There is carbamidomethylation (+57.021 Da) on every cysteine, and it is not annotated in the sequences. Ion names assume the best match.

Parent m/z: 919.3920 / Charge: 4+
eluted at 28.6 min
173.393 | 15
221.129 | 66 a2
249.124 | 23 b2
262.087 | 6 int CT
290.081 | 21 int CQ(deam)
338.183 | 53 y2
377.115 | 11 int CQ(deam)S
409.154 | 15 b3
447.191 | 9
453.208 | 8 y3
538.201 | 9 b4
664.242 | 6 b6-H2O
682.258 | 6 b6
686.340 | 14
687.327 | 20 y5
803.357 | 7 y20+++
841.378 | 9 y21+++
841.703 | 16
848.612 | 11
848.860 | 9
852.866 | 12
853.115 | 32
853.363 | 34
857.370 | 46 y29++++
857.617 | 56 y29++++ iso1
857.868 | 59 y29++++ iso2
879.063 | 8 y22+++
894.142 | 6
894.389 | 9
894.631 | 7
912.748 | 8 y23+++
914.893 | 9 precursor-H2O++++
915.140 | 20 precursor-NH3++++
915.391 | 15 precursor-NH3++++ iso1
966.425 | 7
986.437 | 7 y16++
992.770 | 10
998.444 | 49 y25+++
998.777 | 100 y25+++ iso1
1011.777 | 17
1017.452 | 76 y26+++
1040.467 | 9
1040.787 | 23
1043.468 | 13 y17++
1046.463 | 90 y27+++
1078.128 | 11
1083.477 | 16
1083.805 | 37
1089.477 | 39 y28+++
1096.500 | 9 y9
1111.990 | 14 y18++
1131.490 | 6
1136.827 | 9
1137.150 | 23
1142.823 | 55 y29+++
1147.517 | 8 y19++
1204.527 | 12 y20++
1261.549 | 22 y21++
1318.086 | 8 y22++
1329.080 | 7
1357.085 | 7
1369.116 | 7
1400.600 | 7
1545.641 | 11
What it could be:
* TFCQ(deam)SGPCTINNAHNTESFTFYTGNHPHN(deam)YR 90%
* TFCQ(deam)SGPCTINNAHNTESFTFYTGN(deam)HPHNYR 5%
The site of the modification is ambiguous.
Modified residues: deamidation on Q4 and deamidation on N29
Elemental formula: C158H220N46O53S2
Error: +0.4 ppm
Explained intensity: 72%
Backbone bonds with an ion: 17 of 30
Protein: Uncharacterized protein (FEAC_24950, A0A0D8FU75)
Location: 163-193
Protein's organism: Ferrimicrobium acidiphilum
Order not fixed by the main ion series: T1-F2, P7-C8, T16-Y22, T23-H26, P27-H28, Y30-R31

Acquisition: Sample origin: Ferrimicrobium acidiphilum DSM 19497. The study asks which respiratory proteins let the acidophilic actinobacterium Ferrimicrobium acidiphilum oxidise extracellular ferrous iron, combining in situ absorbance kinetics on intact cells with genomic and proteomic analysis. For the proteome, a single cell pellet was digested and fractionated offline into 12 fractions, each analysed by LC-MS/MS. The sample: run type: fraction series; strain: DSM 19497; material: cells; fraction: basic reverse phase fraction 10. Cleaved with trypsin. Run on Orbitrap Fusion, fragmented with HCD.